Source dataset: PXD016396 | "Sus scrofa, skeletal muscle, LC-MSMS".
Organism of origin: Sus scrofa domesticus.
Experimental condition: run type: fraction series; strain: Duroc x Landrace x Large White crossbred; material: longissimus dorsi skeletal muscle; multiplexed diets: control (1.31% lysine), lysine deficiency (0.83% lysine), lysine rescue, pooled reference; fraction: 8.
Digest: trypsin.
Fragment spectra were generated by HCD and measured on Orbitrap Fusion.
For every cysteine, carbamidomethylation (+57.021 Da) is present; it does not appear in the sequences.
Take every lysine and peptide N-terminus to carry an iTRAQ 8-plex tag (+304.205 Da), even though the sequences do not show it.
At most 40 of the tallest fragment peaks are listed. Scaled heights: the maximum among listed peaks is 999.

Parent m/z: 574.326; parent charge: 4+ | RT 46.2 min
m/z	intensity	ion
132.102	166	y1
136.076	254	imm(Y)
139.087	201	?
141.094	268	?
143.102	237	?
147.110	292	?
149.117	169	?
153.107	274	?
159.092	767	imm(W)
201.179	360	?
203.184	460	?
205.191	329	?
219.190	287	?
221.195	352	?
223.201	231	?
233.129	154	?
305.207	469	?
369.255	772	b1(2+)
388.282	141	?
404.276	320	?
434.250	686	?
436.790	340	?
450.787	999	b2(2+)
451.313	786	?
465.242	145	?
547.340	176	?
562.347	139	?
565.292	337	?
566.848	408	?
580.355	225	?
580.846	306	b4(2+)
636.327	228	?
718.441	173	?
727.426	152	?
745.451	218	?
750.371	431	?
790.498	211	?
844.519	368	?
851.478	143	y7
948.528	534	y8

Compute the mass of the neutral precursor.
Take the m/z, subtract 1.00728, multiply what remains by 4, and you get 2293.275 Da.

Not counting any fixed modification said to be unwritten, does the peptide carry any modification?
No, none.

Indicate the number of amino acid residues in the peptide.
13 residues long.

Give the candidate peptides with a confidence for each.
{"KYPYWPHRPIESL": "99%"}

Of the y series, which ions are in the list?
y1, y7 and y8.

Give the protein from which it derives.
ATP synthase peripheral stalk subunit d, mitochondrial (ATP5PD, A0A8D0MU98), residues 159 to 171 (shared; other genes: 1).

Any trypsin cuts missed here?
No cut occurred after K1, so the count is 1.